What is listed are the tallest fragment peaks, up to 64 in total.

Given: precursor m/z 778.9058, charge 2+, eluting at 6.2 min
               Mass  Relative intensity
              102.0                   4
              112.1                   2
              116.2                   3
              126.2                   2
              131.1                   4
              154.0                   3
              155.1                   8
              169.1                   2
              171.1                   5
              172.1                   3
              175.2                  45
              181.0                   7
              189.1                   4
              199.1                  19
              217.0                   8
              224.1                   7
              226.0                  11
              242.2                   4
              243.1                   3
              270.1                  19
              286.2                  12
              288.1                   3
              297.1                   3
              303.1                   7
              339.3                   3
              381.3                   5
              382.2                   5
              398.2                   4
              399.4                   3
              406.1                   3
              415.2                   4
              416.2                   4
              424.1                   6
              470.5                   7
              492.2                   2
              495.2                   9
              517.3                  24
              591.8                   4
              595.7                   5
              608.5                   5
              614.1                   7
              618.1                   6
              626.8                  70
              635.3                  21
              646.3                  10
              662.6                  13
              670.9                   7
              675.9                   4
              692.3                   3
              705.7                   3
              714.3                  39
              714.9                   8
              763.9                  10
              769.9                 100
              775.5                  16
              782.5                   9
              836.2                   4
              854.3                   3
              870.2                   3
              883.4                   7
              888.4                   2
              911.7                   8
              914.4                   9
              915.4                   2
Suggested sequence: ESAPGALREETLQR (prob. 99%)
Calculated mass: 1555.7954 Da
Error: +1.0 ppm
Bond coverage: 8 of 13
Neutral mass: 1555.797 Da
Residues whose order the peaks leave open: P4-R8, L12-Q13
Fragment assignments: a1 at 102.0; y1 at 175.2; a2 at 189.1; b2-H2O at 199.1; b2 at 217.0; b3-H2O at 270.1; y2-NH3 at 286.2; b3 at 288.1; y3 at 416.2; b5-H2O at 424.1; b6-H2O at 495.2; y4 at 517.3; y11 2+ at 635.3; y5 at 646.3; y13 2+ at 714.3; precursor-H2O 2+ at 769.9; y6 at 775.5; b8 at 782.5; b9 at 911.7; y7-NH3 at 914.4; y7-NH3 isotope at 915.4

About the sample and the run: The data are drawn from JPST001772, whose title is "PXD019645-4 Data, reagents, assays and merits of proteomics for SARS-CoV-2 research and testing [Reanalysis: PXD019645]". The digesting enzyme was trypsin. Instrument | Orbitrap Fusion Lumos. The fragment scans are low resolution (about ±0.5 m/z).